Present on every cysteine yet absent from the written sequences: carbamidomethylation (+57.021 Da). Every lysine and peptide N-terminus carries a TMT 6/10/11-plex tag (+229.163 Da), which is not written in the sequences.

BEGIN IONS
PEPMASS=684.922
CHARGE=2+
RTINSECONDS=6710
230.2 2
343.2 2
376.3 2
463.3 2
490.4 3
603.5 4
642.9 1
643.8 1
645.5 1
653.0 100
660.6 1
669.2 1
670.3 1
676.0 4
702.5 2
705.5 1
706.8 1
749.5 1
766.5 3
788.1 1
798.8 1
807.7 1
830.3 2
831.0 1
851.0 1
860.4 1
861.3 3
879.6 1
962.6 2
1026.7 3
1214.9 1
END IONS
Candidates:
  LFIGM[Oxidation]VSK: 90%
Calculated mass: 1367.8252 Da | Matched intensity: 12% | Cleavages seen: 4 of 7 | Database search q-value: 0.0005 | Protein match: CUGBP Elav-like family member 2 (CELF2, O95319) | Species: Homo sapiens | Observed mass: 1367.829 Da | Order not shown by the fragments: G4-V6, S7-K8
Fragment ions: 603.5: b3; 676.0: parent-H2O^2+; 766.5: y5; 490.4: b2; 1026.7: y7; 463.3: y2

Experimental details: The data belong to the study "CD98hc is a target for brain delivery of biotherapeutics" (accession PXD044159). The sample analysed here came from Homo sapiens. The proteins underwent trypsin digestion. The measurements used Orbitrap Fusion as the mass spectrometer and CID for fragmentation. Expect fragment mass errors of up to 0.5 m/z.